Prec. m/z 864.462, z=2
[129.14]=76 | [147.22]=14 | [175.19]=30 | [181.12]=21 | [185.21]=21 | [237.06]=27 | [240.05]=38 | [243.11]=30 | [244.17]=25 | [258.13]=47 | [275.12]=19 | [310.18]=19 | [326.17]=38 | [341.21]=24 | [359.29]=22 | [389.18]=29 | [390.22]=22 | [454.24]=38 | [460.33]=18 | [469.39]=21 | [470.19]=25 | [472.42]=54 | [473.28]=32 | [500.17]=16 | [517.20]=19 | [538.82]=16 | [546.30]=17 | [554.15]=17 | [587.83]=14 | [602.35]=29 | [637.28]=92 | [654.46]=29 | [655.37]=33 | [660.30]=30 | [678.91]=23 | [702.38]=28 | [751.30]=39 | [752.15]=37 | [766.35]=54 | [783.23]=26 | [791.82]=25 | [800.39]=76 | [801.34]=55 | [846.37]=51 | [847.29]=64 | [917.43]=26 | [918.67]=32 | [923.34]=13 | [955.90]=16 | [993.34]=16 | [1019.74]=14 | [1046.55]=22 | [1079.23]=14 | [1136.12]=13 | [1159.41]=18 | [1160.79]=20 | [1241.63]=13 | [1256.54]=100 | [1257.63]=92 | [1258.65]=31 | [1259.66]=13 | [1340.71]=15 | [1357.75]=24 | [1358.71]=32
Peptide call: KELTPLEEASIQNQK
Confidence in the match: 0.99
PTMs: none
Chemical formula: C74H126N20O27
Calculated monoisotopic mass: 1726.9101 Da
Share of listed intensity explained: 38%
Protein: VPS9 domain-containing protein 1 (vps9d1.L, A0A8J0U641)
Protein's organism: Xenopus laevis
Observed mass: 1726.909 Da
Order not shown by the fragments: E8-I11
Peak assignments:
- 147.22: y1
- 275.12: y2
- 389.18: y3
- 517.20: y4
- 917.43: y8
- 1046.55: y9
- 1159.41: y10
- 1256.54: y11
- 1357.75: y12
- 800.39: y14++
- 258.13: b2
- 472.42: b4
- 129.14: y1-H2O
- 500.17: y4-NH3
- 1340.71: y12-NH3
- 240.05: b2-H2O
- 454.24: b4-H2O
- 923.34: b8-NH3
- 654.46: a6
- 1257.63: y11 iso1

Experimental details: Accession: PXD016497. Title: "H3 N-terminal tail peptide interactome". The sample derives from Xenopus laevis. The sample: material: egg extract; extract: biotinylated H3.3 N-terminal tail peptide pull-down, streptavidin beads. The protease here was trypsin. Recorded with HCD fragmentation (instrument: Orbitrap Fusion). Fragments were measured at unit resolution, so match them within 0.5 m/z.